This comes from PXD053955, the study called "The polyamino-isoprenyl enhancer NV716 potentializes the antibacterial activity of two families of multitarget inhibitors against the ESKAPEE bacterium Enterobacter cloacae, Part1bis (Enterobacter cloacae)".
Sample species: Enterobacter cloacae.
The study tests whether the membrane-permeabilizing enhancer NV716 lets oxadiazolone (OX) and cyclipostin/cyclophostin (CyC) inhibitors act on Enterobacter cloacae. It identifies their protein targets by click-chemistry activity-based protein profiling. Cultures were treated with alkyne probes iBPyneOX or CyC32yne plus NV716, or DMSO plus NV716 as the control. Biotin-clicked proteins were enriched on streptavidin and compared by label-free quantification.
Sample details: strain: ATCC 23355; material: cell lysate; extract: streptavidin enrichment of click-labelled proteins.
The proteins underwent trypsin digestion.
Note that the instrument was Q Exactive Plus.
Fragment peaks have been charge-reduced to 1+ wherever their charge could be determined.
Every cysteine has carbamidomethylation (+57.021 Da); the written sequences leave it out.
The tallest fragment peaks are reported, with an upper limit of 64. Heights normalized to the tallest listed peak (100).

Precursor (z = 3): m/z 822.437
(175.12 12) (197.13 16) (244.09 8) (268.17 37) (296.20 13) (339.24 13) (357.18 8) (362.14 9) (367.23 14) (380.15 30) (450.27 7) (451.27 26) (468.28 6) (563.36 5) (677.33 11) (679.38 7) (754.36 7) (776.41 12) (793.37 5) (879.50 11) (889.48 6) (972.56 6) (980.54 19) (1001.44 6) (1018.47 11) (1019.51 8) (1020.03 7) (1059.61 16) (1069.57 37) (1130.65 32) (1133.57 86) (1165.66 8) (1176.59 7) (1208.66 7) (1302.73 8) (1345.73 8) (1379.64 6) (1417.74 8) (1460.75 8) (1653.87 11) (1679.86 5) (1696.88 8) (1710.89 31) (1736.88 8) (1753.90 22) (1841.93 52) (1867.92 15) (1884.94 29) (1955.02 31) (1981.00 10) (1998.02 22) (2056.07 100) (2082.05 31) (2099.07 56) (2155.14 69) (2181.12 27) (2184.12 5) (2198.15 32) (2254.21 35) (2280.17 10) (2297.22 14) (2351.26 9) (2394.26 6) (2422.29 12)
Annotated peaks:
ion	m/z
y1	175.12
y3	451.27
y5	679.38
y7	879.50
y8	980.54
y10	1208.66
y11	1345.73
y12	1460.75
y14	1696.88
y15	1753.90
y16	1884.94
y17	1998.02
y18	2099.07
y19	2198.15
y20	2297.22
y21	2394.26
b3	268.17
b4	367.23
b5	468.28
y14-NH3	1679.86
y15-NH3	1736.88
y16-NH3	1867.92
y17-NH3	1981.00
y18-NH3	2082.05
y19-NH3	2181.12
y20-NH3	2280.17
b5-H2O	450.27
b6-H2O	563.36
a4	339.24
PVV internal	296.20
Suggested sequence: APVVTIMGHVDHGK[+43.0058]TSLLDYIR [0.75] / something unlisted [0.25]